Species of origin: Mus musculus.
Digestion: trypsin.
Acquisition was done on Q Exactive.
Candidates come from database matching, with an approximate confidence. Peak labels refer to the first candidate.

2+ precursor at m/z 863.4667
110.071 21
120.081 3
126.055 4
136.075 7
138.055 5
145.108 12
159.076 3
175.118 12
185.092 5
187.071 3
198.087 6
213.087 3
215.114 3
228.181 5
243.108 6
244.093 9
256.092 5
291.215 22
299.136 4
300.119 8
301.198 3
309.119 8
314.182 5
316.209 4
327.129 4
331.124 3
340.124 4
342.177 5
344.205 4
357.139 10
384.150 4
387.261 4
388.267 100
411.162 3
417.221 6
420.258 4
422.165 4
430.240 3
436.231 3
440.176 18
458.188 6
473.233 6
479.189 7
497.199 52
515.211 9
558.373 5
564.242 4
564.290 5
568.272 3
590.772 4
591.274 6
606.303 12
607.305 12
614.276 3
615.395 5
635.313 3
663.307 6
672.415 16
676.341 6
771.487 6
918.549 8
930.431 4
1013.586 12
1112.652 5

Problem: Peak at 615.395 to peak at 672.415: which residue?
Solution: For a gap of 57.020, the match is glycine (G), with residue mass 57.021.

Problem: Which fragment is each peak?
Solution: 291.215 y1, 388.267 y2, 558.373 y4, 615.395 y5, 672.415 y6, 771.487 y7, 1013.586 y11, 1112.652 y12, 185.092 b2, 300.119 b3, 357.139 b4, 458.188 b5, 515.211 b6, 614.276 b7, 440.176 b5-H2O, 497.199 b6-H2O, 159.076 internal-GT, 187.071 internal-AD, 243.108 internal-GGGA, 244.093 internal-ADG, 331.124 internal-DGTG, 145.108 whole tag

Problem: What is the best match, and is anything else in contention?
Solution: {"(+42.01)-AADGTGVVGGGAVGGGLPK(+144.10)": "99%"}

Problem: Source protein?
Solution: Choline/ethanolamine kinase (Chkb, O55229), residues 2 to 20; number of other genes with the same peptide: 1.

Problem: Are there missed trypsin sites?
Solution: No missed sites.

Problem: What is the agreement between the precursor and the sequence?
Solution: The computed m/z is 863.4662; the error is therefore +0.5 ppm.

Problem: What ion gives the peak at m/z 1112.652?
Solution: Identity of m/z 1112.652: y12 - the last 12 residues (VGGGAVGGGLPK), charge 1+.